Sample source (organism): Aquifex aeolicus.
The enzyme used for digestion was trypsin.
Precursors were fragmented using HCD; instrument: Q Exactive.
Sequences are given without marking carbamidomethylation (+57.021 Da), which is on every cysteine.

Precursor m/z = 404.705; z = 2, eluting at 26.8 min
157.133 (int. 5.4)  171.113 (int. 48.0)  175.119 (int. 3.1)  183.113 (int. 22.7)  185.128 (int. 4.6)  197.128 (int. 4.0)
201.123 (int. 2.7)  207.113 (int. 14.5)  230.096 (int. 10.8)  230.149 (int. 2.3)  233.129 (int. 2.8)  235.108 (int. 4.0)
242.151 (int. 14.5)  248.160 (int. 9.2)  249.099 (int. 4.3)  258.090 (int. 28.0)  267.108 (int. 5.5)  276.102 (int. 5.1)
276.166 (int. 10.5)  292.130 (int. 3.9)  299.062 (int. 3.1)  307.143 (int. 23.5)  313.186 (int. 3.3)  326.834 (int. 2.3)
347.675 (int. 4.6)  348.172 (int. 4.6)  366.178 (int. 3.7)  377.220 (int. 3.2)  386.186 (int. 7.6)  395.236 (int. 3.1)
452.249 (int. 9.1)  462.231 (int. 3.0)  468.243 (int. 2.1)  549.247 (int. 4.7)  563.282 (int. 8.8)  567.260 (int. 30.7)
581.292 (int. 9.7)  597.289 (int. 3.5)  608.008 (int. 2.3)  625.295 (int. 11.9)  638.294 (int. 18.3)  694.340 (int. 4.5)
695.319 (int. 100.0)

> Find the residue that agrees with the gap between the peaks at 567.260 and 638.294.
Measured gap 71.034 versus residue mass 71.037: a match to alanine (A).

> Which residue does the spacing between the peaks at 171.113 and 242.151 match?
Between the peaks lies a gap of 71.038, matching alanine (A), for which the residue mass is 71.037.

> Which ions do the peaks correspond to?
[(307.143, "y2"), (567.260, "y4"), (638.294, "y5"), (695.319, "y6"), (171.113, "b2"), (242.151, "b3"), (386.186, "y3-H2O"), (549.247, "y4-H2O"), (207.113, "internal AY-CO"), (230.096, "internal PC-CO"), (235.108, "internal AY"), (258.090, "internal PC"), (292.130, "internal GAY")]

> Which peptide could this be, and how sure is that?
LGAYPCK
Probability: 0.95
Other candidates: none

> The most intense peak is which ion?
The ion y6 gives the peak at m/z 695.319; it corresponds to the last 6 residues (GAYPCK), charge 1+.

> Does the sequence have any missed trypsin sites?
No, none.

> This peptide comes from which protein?
CTP synthase (pyrG, O67353), residues 428 to 434.